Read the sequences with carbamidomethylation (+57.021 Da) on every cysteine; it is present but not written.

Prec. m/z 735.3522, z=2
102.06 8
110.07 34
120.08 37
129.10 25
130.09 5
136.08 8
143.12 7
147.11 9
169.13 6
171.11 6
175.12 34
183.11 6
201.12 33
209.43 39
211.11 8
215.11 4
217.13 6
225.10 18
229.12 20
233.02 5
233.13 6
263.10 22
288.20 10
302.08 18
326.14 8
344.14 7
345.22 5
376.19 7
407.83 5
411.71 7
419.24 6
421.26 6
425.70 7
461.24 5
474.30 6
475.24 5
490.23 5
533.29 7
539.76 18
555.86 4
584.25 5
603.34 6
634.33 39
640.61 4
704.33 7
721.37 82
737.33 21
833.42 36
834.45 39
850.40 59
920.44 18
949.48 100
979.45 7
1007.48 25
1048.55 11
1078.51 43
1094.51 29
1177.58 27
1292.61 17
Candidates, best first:
1. FDLSSSPEAN(+0.98)FVR: 95%
Theoretical neutral mass: 1468.6834 Da; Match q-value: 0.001
Ion assignments: imm E = 102.06 | imm F = 120.08 | y1 = 175.12 | b2 = 263.10 | b3 = 376.19 | y3 = 421.26 | y8 = 920.44 | y9 = 1007.48 | y10 = 1094.51

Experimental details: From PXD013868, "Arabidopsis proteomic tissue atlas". Sample: Arabidopsis thaliana. Recorded for this sample: strain: Columbia-0; genotype: wild type. Protein cleavage by trypsin. These are HCD spectra acquired on Q Exactive HF.